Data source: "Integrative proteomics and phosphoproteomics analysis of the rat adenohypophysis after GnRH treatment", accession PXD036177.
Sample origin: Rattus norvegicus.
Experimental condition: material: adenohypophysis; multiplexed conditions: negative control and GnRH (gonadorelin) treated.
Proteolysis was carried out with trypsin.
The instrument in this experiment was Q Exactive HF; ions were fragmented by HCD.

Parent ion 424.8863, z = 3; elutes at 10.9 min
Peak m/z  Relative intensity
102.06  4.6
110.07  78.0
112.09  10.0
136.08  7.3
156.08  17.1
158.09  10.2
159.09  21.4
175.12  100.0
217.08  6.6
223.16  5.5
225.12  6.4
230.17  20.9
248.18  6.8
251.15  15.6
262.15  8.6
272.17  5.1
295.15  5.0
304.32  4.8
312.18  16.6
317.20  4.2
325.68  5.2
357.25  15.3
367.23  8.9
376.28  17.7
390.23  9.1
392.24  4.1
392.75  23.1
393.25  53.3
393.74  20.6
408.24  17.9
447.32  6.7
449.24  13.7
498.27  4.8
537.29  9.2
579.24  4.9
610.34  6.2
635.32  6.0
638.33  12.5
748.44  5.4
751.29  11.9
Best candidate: [TMT6plex]-SYGTWHHR (high)
Elemental formula: C55[13C]4H82N17[15N]O14
Monoisotopic mass: 1271.6362 Da
Neutral mass: 1271.637 Da
Residues the ladder does not order: Y2-G3
Labelled peaks: 110.07 is immonium H; 112.09 is immonium R-NH3; 136.08 is immonium Y; 158.09 is y1-NH3; 159.09 is immonium W; 175.12 is y1; 225.12 is y3 2+; 230.17 is tag ion; 295.15 is y2-NH3; 312.18 is y2; 317.20 is b1; 449.24 is y3; 537.29 is b3; 610.34 is a4; 635.32 is y4; 638.33 is b4